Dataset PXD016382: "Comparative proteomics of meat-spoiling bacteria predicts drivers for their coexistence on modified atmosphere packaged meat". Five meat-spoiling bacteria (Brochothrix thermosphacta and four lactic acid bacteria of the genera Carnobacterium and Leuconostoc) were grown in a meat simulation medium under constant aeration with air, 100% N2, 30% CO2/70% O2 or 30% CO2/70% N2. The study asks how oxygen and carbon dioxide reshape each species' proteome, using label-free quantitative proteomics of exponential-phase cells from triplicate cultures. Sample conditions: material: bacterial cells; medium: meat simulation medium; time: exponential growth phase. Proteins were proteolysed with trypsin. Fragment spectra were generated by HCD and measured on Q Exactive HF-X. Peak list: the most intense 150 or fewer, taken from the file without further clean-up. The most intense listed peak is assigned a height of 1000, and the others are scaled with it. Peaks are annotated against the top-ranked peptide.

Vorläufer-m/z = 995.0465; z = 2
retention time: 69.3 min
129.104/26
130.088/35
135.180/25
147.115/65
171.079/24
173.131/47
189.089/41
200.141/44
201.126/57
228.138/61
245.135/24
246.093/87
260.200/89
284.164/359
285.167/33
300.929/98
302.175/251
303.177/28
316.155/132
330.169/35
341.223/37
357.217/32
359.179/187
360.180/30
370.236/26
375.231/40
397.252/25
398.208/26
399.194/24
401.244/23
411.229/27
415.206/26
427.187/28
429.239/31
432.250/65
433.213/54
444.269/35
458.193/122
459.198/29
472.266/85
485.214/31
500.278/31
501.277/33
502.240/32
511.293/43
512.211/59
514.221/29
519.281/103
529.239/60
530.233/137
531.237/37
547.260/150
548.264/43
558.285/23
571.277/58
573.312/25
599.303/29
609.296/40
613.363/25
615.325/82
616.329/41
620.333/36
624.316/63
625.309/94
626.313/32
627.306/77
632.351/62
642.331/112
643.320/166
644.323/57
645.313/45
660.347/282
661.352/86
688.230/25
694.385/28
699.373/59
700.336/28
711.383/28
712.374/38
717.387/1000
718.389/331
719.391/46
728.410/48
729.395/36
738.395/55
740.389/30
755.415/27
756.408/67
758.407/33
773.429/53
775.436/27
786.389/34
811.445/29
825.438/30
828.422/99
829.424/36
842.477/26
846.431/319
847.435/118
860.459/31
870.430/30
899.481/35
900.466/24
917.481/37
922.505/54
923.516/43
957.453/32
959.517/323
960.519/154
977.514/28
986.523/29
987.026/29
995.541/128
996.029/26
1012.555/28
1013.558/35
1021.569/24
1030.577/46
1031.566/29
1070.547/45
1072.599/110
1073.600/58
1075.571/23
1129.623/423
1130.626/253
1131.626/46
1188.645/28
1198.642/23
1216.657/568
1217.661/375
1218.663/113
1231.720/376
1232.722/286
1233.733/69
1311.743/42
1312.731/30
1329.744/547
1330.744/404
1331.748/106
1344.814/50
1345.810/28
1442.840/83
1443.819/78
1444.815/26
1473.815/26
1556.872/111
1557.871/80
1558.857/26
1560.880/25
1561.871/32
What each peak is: 147.115 y(1) | 260.200 y(2) | 375.231 y(3) | 432.250 y(4) | 519.281 y(5) | 620.333 y(6) | 717.387 y(7) | 846.431 y(8) | 959.517 y(9) | 1072.599 y(10) | 1129.623 y(11) | 1216.657 y(12) | 1329.744 y(13) | 1442.840 y(14) | 1556.872 y(15) | 189.089 b(2) | 302.175 b(3) | 433.213 b(4) | 547.260 b(5) | 660.347 b(6) | 773.429 b(7) | 860.459 b(8) | 917.481 b(9) | 1030.577 b(10) | 129.104 y(1)-H2O | 130.088 y(1)-NH3 | 357.217 y(3)-H2O | 501.277 y(5)-H2O | 699.373 y(7)-H2O | 828.422 y(8)-H2O | 1198.642 y(12)-H2O | 1311.743 y(13)-H2O | 171.079 b(2)-H2O | 284.164 b(3)-H2O | 415.206 b(4)-H2O | 530.233 b(5)-NH3 | 642.331 b(6)-H2O | 643.320 b(6)-NH3 | 755.415 b(7)-H2O | 756.408 b(7)-NH3 | 899.481 b(9)-H2O | 900.466 b(9)-NH3 | 1012.555 b(10)-H2O | 632.351 a(6) | 986.523 parent-NH3^2 | 173.131 internal-LS-CO | 200.141 internal-NI-CO | 201.126 internal-LS | 228.138 internal-NI | 245.135 internal-LM | 246.093 internal-MN | 341.223 internal-NIL | 359.179 internal-LMN | 458.193 internal-PTSGD | 472.266 internal-LMNI | 571.277 internal-PTSGDI | 285.167 b(3)-H2O 13C | 303.177 b(3) 13C | 360.180 internal-LMN 13C | 459.198 internal-PTSGD 13C | 531.237 b(5)-NH3 13C | 548.264 b(5) 13C | 644.323 b(6)-NH3 13C | 661.352 b(6) 13C | 718.389 y(7) 13C | 719.391 y(7) 13C2 | 829.424 y(8)-H2O 13C | 847.435 y(8) 13C | 960.519 y(9) 13C | 987.026 parent-NH3^2 13C | 1013.558 b(10)-H2O 13C | 1073.600 y(10) 13C | 1130.626 y(11) 13C | 1131.626 y(11) 13C2 | 1217.661 y(12) 13C | 1218.663 y(12) 13C2 | 1330.744 y(13) 13C | 1331.748 y(13) 13C2 | 1557.871 y(15) 13C
Match: STLMNILSGLLEPTSGDIK
Posterior probability: 99%
Next best: none close
Calculated monoisotopic mass: 1988.0500 Da
Error: +14.3 ppm
Share of listed intensity explained: 74%
Organism: Carnobacterium maltaromaticum